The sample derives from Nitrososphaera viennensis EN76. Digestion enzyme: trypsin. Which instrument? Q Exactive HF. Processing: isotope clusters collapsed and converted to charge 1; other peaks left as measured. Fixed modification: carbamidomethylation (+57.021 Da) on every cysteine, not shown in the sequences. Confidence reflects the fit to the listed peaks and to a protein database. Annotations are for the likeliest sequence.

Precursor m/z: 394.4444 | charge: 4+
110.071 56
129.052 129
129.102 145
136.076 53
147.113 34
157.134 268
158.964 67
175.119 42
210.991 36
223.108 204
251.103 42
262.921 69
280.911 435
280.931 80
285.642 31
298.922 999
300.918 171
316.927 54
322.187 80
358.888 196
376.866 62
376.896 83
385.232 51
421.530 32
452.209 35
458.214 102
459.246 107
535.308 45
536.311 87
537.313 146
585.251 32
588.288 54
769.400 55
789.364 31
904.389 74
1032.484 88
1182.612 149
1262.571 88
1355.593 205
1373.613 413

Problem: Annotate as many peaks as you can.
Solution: y1 +R = 175.119 | y2 +F = 322.187 | y3 +H = 459.246 | y4 +E = 588.288 | y6 +SN = 789.364 | y7 +D = 904.389 | y8 +K = 1032.484 | y10 +TE = 1262.571 | y10+++ = 421.530 | y4-H2O++ = 285.642 | y11-NH3 = 1373.613 | a2 = 157.134 | immonium H = 110.071

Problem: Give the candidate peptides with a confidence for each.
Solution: AIQTEKDSNEHFR
Confidence: secure

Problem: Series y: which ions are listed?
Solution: y1, y2, y3, y4, y6, y7, y8 and y10.

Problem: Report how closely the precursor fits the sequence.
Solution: Error 0.0 ppm vs. calculated m/z 394.4444.